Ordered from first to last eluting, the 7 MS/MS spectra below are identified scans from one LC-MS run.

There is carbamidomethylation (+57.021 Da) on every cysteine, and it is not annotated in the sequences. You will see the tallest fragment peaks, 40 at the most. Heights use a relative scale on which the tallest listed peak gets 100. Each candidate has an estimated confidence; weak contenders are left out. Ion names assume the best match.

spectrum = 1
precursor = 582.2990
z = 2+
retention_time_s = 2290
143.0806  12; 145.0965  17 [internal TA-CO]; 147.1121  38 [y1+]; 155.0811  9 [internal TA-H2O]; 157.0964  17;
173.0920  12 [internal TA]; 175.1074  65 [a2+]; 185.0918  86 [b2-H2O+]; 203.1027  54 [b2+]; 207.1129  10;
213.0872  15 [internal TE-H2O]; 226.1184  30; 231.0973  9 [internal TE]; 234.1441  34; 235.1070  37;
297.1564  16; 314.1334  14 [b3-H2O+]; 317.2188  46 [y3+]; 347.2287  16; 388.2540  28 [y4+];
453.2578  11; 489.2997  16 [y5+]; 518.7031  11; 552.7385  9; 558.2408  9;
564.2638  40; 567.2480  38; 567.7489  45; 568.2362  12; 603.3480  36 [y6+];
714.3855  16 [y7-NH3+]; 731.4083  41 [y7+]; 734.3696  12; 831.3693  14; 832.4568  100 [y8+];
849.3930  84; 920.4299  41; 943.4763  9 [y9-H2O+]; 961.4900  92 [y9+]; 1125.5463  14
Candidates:
* TTETQNTAGLK (firm, 99%)
Theoretical neutral mass: 1162.5830 Da

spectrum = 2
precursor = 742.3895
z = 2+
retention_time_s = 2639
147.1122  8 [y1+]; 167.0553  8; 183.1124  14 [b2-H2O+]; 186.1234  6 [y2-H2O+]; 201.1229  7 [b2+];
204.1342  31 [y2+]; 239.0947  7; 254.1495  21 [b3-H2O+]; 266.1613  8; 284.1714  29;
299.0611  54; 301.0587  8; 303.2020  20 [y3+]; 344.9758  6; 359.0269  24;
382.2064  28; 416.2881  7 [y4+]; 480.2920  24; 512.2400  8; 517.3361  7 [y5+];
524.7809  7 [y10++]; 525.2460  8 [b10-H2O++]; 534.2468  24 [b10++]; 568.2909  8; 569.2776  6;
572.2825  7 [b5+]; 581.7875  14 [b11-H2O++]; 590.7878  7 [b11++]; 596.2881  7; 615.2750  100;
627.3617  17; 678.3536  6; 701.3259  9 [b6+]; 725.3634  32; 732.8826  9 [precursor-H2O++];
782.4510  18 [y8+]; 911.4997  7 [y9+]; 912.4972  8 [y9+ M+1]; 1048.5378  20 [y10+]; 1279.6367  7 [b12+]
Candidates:
* VTAYHEAGHTLVGK as its M+1 isotope (firm, 99%)
Theoretical neutral mass: 1481.7627 Da

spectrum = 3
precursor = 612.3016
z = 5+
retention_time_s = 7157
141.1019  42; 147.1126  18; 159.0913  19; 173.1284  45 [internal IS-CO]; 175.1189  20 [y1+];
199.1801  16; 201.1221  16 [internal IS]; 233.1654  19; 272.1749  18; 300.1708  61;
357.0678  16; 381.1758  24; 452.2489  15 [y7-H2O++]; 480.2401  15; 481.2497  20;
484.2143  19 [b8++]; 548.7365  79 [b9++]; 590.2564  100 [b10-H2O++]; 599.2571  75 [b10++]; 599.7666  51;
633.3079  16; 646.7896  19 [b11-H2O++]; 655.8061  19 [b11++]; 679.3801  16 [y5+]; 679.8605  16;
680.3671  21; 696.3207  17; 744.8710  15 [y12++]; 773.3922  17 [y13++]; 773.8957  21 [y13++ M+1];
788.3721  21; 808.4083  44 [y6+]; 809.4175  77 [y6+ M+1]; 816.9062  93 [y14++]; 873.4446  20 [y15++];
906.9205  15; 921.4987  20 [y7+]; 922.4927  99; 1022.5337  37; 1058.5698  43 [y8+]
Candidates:
* VHRDEESNETIISGMGELHLEIYVER as its M+2 isotope (good, 90%)
Theoretical neutral mass: 3054.4717 Da

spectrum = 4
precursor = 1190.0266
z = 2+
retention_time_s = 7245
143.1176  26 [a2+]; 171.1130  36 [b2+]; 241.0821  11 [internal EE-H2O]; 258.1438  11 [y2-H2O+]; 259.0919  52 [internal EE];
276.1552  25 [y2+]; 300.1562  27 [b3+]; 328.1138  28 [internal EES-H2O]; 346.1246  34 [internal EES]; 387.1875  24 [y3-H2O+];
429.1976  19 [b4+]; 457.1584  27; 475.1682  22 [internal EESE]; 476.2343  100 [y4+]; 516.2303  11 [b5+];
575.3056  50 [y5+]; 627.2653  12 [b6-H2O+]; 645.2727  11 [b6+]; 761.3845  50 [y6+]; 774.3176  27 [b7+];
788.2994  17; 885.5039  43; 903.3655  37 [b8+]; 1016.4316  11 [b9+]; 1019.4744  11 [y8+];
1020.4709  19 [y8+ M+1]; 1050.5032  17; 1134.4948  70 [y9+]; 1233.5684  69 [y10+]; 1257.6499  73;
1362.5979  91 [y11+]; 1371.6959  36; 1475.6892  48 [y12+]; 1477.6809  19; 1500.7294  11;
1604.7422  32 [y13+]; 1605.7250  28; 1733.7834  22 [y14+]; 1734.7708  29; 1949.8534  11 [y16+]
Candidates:
* AVEESEEEIEVDEEWVAEEK as its M+1 isotope (firm, 99%)
Theoretical neutral mass: 2377.0333 Da

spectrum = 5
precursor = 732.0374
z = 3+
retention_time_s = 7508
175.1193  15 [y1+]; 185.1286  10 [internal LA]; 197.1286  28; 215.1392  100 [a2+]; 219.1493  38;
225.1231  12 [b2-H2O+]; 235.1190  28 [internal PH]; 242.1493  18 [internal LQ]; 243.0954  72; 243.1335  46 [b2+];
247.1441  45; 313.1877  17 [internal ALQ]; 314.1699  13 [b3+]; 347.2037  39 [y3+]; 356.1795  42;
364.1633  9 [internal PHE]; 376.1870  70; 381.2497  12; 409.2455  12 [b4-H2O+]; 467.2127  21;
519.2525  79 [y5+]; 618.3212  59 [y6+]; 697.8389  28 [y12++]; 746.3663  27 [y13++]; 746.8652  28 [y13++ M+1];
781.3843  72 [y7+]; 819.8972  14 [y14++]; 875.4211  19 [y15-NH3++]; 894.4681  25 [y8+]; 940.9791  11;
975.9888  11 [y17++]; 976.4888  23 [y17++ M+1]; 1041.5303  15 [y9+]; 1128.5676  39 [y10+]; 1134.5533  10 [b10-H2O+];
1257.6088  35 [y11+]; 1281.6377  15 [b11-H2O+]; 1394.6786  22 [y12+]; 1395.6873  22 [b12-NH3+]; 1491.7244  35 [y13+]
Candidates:
* ELALQFPHESFLYVGDTAR as its M+1 isotope (firm, 99%)
Theoretical neutral mass: 2192.0902 Da

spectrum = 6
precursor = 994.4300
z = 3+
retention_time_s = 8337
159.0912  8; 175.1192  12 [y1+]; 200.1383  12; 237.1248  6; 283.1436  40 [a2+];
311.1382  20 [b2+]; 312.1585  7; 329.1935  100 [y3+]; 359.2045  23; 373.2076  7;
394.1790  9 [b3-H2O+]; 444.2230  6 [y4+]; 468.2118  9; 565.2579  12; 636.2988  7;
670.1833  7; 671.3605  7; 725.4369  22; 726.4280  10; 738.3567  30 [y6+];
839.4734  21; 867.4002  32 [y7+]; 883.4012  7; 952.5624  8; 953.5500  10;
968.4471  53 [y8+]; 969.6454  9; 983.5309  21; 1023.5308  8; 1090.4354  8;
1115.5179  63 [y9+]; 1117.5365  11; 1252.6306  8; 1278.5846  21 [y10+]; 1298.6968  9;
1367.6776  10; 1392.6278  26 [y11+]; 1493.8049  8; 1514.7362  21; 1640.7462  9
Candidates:
* YFTYTNATYDQGYNYFTEFFDGPR as its M+1 isotope (good, 85%)
* none of these (speculative, 15%)
Theoretical neutral mass: 2979.2664 Da

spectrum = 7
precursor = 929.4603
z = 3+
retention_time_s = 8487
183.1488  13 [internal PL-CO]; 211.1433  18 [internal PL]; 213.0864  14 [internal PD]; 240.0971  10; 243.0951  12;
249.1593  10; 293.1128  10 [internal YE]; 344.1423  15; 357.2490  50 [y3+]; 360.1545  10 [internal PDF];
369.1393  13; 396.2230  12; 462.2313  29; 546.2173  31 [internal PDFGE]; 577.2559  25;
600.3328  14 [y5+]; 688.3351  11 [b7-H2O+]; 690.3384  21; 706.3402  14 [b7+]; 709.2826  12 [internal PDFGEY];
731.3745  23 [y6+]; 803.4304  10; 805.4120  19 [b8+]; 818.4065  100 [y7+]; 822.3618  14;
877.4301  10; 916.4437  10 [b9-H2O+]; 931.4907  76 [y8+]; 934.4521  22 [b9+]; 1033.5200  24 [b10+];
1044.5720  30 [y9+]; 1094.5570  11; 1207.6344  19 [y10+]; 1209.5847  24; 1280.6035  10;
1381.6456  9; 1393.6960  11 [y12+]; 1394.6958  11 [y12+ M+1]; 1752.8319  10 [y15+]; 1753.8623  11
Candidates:
* AAAYESLVEVPDFGEYLISMNEPLK as its M+1 isotope (firm, 99%)
Theoretical neutral mass: 2784.3568 Da

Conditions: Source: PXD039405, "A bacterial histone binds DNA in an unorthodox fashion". The study tests whether the histone-fold protein Bd0055 is an abundant chromatin component in the predatory bacterium Bdellovibrio bacteriovorus. Label-free proteomics was done on whole cell extracts of attack-phase cells and on sucrose-gradient fractions (soluble top fraction versus nucleoid fraction) to measure protein abundance and nucleoid enrichment. This deposit holds whole cell extract runs and top-fraction runs, each in duplicate. Conditions of this sample: organism: Bdellovibrio bacteriovorus; material: cells; extract: whole cell extract; method: Q Exactive, HCD, 120 min gradient. The enzyme used for digestion was trypsin. The experiment used HCD for fragmentation.